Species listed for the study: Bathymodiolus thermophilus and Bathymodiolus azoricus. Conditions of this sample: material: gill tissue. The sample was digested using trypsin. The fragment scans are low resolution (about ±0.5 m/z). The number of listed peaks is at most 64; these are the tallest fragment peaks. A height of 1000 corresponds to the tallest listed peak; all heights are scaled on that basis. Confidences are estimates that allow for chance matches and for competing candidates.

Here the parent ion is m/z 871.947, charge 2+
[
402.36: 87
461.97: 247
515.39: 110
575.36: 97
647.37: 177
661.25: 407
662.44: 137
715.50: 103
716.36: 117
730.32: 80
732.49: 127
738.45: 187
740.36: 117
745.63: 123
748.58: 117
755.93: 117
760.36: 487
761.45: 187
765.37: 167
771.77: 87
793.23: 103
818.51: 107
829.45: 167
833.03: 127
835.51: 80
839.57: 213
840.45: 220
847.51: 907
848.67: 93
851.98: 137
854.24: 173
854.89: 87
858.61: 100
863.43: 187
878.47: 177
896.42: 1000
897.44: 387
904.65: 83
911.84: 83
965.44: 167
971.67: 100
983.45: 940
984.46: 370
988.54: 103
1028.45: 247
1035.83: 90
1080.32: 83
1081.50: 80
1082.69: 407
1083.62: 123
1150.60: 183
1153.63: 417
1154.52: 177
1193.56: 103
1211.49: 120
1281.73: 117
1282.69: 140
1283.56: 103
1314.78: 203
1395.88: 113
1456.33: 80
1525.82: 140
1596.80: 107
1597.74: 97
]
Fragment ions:
y5+: 575.36
y6+: 738.45
y7+: 839.57
y8+: 896.42
y9+: 983.45
y10+: 1082.69
y11+: 1153.63
y12+: 1282.69
y13+: 1395.88
b6+: 661.25
b7+: 760.36
b8+: 847.51
b9+: 904.65
b12+: 1281.73
b14+: 1525.82
b15+: 1596.80
y8-H2O+: 878.47
y9-H2O+: 965.44
b8-H2O+: 829.45
b11-H2O+: 1150.60
a7+: 732.49
b6+ isotope: 662.44
b7+ isotope: 761.45
b8+ isotope: 848.67
y8+ isotope: 897.44
y9+ isotope: 984.46
y10+ isotope: 1083.62
y11+ isotope: 1154.52
y12+ isotope: 1283.56
b15+ isotope: 1597.74
Best candidate: AYIIEAVSGTYIDEAK (99%)
Formula: C79H123N17O27
Calculated mass: 1741.8774 Da
Intensity explained: 66%
Bonds covered: 12 of 15
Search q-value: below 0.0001